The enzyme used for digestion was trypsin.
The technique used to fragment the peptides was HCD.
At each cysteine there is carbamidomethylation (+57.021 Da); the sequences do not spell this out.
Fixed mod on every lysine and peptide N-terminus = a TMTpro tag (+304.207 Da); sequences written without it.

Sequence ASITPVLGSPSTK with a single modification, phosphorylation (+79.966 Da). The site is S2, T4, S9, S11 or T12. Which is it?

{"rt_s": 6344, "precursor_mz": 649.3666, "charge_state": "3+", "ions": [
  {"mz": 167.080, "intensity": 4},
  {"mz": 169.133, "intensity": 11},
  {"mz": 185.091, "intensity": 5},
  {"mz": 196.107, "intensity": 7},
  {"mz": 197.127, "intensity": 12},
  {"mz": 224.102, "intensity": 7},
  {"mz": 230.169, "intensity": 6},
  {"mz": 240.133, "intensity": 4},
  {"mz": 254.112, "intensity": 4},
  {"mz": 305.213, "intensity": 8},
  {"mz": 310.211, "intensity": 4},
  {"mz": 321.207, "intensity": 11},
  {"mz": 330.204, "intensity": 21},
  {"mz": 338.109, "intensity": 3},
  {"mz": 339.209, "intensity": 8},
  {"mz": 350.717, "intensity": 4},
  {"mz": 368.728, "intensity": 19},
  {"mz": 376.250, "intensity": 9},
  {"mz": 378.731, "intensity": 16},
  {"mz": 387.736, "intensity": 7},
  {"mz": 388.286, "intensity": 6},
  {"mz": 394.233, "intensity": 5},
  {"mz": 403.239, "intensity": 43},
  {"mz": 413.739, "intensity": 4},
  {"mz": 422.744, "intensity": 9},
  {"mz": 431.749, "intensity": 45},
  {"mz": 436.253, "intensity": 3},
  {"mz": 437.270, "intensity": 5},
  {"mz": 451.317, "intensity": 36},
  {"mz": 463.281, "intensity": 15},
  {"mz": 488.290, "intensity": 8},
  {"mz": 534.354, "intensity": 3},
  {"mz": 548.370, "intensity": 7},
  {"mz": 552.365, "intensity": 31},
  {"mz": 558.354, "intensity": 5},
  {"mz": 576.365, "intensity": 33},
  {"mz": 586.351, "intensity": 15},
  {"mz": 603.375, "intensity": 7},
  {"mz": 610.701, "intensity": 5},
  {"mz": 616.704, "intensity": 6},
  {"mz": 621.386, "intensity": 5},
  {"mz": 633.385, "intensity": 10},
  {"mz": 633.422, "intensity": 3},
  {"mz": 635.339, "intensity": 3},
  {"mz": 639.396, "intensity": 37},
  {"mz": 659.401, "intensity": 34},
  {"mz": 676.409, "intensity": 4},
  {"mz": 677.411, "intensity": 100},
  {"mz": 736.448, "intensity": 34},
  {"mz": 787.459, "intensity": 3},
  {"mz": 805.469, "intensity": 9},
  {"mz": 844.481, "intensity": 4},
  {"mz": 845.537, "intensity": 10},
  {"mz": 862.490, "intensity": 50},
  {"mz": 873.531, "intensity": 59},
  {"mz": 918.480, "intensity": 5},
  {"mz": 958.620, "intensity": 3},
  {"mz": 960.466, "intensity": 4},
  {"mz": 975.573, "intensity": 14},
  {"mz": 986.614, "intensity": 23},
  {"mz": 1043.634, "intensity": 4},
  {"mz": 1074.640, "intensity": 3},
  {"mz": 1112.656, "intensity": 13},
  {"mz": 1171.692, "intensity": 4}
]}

Assigned site S9: ASITPVLGS(ph)PSTK. The assignment to S9 agrees with y4²⁺ at 368.728, y3 at 639.396 and y4 at 736.448, while the assignment to S11 does not. It is S9, and not T12, that fits y2 at 552.365, y3 at 639.396 and y4 at 736.448. There is a fit between b4 at 677.411, b6 at 873.531 and b7 at 986.614 and S9, and none between b4 at 677.411, b6 at 873.531 and b7 at 986.614 and T4.

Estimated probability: 99%
Ions assigned: {"internal PS-H2O": 167.080, "internal PV-CO": 169.133, "internal PS": 185.091, "internal PV": 197.127, "whole tag": 305.213, "internal PVL": 310.211, "internal LGS(ph)": 338.109, "y4²⁺": 368.728, "b1": 376.250, "y5-H3PO4²⁺": 403.239, "y6-H3PO4²⁺": 431.749, "y1": 451.317, "b2": 463.281, "y7-H3PO4²⁺": 488.290, "y2-H2O": 534.354, "a3": 548.370, "y2": 552.365, "b3-H2O": 558.354, "b3": 576.365, "y9-H3PO4²⁺": 586.351, "p-H3PO4³⁺": 616.704, "y3-H2O": 621.386, "y9²⁺": 635.339, "y3": 639.396, "b4-H2O": 659.401, "b4": 677.411, "y4": 736.448, "y5-H3PO4": 805.469, "a6": 845.537, "y6-H3PO4": 862.490, "b6": 873.531, "a7": 958.620, "y6": 960.466, "y7-H3PO4": 975.573, "b7": 986.614, "b8": 1043.634, "y8-H3PO4": 1074.640, "b9-H3PO4": 1112.656, "y9-H3PO4": 1171.692}